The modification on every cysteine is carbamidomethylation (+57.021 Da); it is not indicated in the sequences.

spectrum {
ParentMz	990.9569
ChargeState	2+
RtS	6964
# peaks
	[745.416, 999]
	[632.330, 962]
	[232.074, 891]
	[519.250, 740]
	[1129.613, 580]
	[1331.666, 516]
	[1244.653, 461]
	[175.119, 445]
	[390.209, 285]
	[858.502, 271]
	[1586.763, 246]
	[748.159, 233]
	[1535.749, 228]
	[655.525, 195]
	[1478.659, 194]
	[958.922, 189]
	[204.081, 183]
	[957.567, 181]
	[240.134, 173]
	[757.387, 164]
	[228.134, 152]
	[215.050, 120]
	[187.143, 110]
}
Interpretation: ACVDGM[+15.9949]SDGDVILLENTR
Conf.: near certain, 99%
PTMs: oxidation on M6 | Elemental formula: C79H133N23O32S2 | Calculated mass: 1979.8928 Da | Precursor error: +3.2 ppm | Intensity explained: 82% | Bonds covered: 12 of 17 | Order taken from the database: A1-C2, V3-D4, G5-M6, G9-D10, N16-T17
Explained peaks:
mz,ion
745.42,y_6+
632.33,y_5+
232.07,b_2+
519.25,y_4+
1129.61,y_10+
1331.67,y_12+
1244.65,y_11+
175.12,y_1+
390.21,y_3+
858.50,y_7+
1586.76,y_15-CH4SO+
1535.75,y_14+
204.08,a_2+
957.57,y_8+

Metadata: The sample: organism: marine phytoplankton community (marine metagenome); material: seawater particulate biomass on GFF filter; setting: coastal Antarctic surface ocean, shipboard incubation; treatment: unamended control. The proteins were cleaved with trypsin. The experiment used Orbitrap Fusion as its mass spectrometer.